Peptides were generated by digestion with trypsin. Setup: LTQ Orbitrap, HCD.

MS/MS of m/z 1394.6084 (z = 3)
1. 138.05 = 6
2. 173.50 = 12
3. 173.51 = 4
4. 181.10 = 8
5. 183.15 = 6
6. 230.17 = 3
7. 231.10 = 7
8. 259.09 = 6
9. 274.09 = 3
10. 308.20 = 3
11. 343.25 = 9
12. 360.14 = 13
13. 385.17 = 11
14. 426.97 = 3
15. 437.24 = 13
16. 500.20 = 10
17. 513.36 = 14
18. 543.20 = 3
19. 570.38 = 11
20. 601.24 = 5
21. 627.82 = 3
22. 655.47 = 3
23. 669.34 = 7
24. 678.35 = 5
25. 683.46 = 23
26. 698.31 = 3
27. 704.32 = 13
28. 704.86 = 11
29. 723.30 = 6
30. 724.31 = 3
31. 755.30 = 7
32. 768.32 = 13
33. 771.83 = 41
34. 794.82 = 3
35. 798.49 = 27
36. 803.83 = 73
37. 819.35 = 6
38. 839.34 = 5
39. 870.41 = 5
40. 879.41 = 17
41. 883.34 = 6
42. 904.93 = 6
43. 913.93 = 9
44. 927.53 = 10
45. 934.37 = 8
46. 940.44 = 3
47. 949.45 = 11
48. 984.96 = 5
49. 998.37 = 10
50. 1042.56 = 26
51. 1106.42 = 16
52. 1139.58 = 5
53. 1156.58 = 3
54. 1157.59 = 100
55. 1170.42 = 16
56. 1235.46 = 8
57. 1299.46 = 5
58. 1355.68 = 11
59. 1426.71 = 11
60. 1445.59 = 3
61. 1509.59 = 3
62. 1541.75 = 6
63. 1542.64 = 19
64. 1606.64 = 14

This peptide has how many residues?
It has 37 residues.

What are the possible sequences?
[TMT6plex]-LGLGIDEDDPTADDTSAAVTEEMPPLEGDDDTSRM[Oxidation]EE
Match confidence: confident
Close rivals: none close

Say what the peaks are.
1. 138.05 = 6 n/a
2. 173.50 = 12 n/a
3. 173.51 = 4 n/a
4. 181.10 = 8 n/a
5. 183.15 = 6 n/a
6. 230.17 = 3 cleaved tag
7. 231.10 = 7 int TE
8. 259.09 = 6 y2-H2O
9. 274.09 = 3 n/a
10. 308.20 = 3 int PPL
11. 343.25 = 9 b1
12. 360.14 = 13 y3-CH4SO
13. 385.17 = 11 int DPTA
14. 426.97 = 3 n/a
15. 437.24 = 13 int PPLE
16. 500.20 = 10 int PTADD
17. 513.36 = 14 b3
18. 543.20 = 3 n/a
19. 570.38 = 11 b4
20. 601.24 = 5 int PTADDT
21. 627.82 = 3 n/a
22. 655.47 = 3 a5
23. 669.34 = 7 n/a
24. 678.35 = 5 n/a
25. 683.46 = 23 b5
26. 698.31 = 3 n/a
27. 704.32 = 13 y6-CH4SO
28. 704.86 = 11 n/a
29. 723.30 = 6 y13-CH4SO 2+
30. 724.31 = 3 n/a
31. 755.30 = 7 y13 2+
32. 768.32 = 13 y6
33. 771.83 = 41 y14-CH4SO 2+
34. 794.82 = 3 y14-H2O 2+
35. 798.49 = 27 b6
36. 803.83 = 73 y14 2+
37. 819.35 = 6 y7-CH4SO
38. 839.34 = 5 n/a
39. 870.41 = 5 n/a
40. 879.41 = 17 n/a
41. 883.34 = 6 y7
42. 904.93 = 6 n/a
43. 913.93 = 9 n/a
44. 927.53 = 10 b7
45. 934.37 = 8 y8-CH4SO
46. 940.44 = 3 n/a
47. 949.45 = 11 n/a
48. 984.96 = 5 n/a
49. 998.37 = 10 y8
50. 1042.56 = 26 b8
51. 1106.42 = 16 y10-CH4SO
52. 1139.58 = 5 b9-H2O
53. 1156.58 = 3 n/a
54. 1157.59 = 100 b9
55. 1170.42 = 16 y10
56. 1235.46 = 8 y11-CH4SO
57. 1299.46 = 5 y11
58. 1355.68 = 11 b11
59. 1426.71 = 11 b12
60. 1445.59 = 3 y13-CH4SO
61. 1509.59 = 3 y13
62. 1541.75 = 6 b13
63. 1542.64 = 19 n/a
64. 1606.64 = 14 y14